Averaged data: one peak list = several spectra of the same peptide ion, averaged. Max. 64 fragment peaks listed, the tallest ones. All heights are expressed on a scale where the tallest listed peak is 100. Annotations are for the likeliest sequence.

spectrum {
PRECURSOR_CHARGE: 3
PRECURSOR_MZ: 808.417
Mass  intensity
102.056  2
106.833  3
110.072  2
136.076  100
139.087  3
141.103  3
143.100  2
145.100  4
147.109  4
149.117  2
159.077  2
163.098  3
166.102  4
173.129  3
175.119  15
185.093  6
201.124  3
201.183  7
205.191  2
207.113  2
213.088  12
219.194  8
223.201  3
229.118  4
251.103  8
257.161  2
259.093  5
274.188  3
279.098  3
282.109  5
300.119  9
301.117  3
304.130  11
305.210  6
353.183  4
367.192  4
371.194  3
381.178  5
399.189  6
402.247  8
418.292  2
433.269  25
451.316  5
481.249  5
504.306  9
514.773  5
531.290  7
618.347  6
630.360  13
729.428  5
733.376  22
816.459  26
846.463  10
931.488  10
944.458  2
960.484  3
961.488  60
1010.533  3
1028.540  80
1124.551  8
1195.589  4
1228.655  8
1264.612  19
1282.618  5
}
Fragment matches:
y1 175.119
y2 274.188
y3 402.247
y4 531.290
y5 630.360
y6 729.428
y7 816.459
y8 931.488
y9 1028.540
y9++ 514.773
y11 1228.655
y17++ 960.484
b1 433.269
b2 504.306
b3 618.347
b4 733.376
b5 846.463
b6 961.488
b7 1124.551
b8 1195.589
b9 1282.618
y2-NH3 257.161
y9-H2O 1010.533
b6-NH3 944.458
b9-H2O 1264.612
internal AS 159.077
internal SL-CO 173.129
internal PD-CO 185.093
internal SL 201.124
internal PD 213.088
internal DL 229.118
internal DY-CO 251.103
internal DY 279.098
internal PDS-H2O 282.109
internal PDS 300.119
internal AND 301.117
internal PDSV 399.189
imm. E 102.056
imm. Y 136.076
whole tag 305.210
Call: [iTRAQ8plex]-QANDLDYASLPDSVVEQVR
How sure: firm, 99%
Modifications: an iTRAQ 8-plex tag on the N-terminus | Monoisotopic mass: 2422.2283 Da | Explained intensity: 85% | Backbone bonds with an ion: 18 of 18 | Source protein: Phosphate-binding protein PstS (pstS, P0AG82) | Protein's organism: Escherichia coli

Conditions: This one is from Escherichia coli. Fragmentation = HCD.